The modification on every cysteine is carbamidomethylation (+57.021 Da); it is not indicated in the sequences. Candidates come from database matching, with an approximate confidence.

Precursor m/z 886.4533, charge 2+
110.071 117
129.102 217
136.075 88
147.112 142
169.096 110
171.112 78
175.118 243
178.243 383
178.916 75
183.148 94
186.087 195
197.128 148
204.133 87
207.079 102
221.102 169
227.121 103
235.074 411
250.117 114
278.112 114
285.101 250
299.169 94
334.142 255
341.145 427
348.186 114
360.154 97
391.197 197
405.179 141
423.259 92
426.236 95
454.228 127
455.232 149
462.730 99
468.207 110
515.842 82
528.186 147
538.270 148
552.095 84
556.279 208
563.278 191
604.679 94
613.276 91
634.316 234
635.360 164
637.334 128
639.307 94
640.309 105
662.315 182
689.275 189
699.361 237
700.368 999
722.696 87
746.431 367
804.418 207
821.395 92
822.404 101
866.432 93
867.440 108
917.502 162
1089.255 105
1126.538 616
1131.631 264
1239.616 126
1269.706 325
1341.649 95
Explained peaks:
147.112 → y1
204.133 → y2
348.186 → y4
563.278 → y7
634.316 → y8
804.418 → y10
917.502 → y11
1131.631 → y13
285.101 → b2
528.186 → b4
129.102 → y1-H2O
221.102 → b2-CH4SO
110.071 → imm(H)
Suggested sequence: M(+15.99)HENITIIGIAGGTGSGK, 0.99
Molecular formula: C74H126N22O26S | Calculated mass: 1770.8934 Da | Precursor error: -0.8 ppm | Bond coverage: 10 of 17 | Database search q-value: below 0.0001 | Source protein: Uridine kinase (udk, A0A2G9IEV2) | Position in protein: 1-18 | Species: Prevotella intermedia

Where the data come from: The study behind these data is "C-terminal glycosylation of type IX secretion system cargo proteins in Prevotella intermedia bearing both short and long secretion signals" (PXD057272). Sampled organism(s): Prevotella intermedia ATCC 25611 = DSM 20706. Recorded for this sample: strain: ATCC 25611; medium: brain-heart infusion and tryptic soy broth with hemin, vitamin K and cysteine; time: 24 h growth. The digesting enzyme was trypsin. Run on Orbitrap Fusion Lumos.